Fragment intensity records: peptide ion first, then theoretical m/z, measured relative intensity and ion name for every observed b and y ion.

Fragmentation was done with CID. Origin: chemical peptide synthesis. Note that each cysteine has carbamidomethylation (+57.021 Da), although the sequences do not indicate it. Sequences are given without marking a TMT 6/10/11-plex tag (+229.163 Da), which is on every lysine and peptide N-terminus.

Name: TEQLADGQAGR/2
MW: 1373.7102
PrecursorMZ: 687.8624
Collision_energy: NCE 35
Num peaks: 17
303.18 4 y3
331.22 5 b1
460.26 12 b2
488.26 100 y5
588.32 13 b3
603.28 4 y6
674.32 7 y7
701.40 10 b4
772.44 10 b5
787.41 6 y8
887.47 88 b6
915.46 9 y9
944.49 2 b7
1044.51 7 y10
1072.55 6 b8
1143.58 3 b9
1200.61 4 b10

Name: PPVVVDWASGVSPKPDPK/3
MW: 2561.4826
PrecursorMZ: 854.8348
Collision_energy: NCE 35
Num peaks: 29
376.28 4 y1
473.33 44 y2
523.34 2 b3
570.36 9 y6++
613.88 4 y7++
622.41 4 b4
685.41 4 y4
691.92 2 y9++
721.48 3 b5
735.44 2 y10++
770.96 1 y11++
836.51 18 b6
864.00 4 y12++
921.51 1 y13++
939.55 14 b14++
971.05 2 y14++
1022.59 2 b7
1042.67 1 y5
1045.59 100 b16++
1093.62 3 b8
1094.11 2 b17++
1118.64 2 y17++
1139.72 4 y6
1180.66 1 b9
1226.75 3 y7
1237.68 2 b10
1336.75 4 b11
1423.78 3 b12
1469.87 1 y10

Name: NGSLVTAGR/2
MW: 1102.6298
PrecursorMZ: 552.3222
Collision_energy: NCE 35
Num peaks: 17
175.12 17 y1
232.14 4 y2
303.18 8 y3
344.21 38 b1
352.21 1 y7++
401.23 22 b2
404.23 21 y4
488.27 26 b3
503.29 19 y5
601.35 82 b4
616.38 16 y6
700.42 100 b5
703.41 16 y7
760.43 56 y8
801.47 54 b6
872.50 31 b7
929.53 54 b8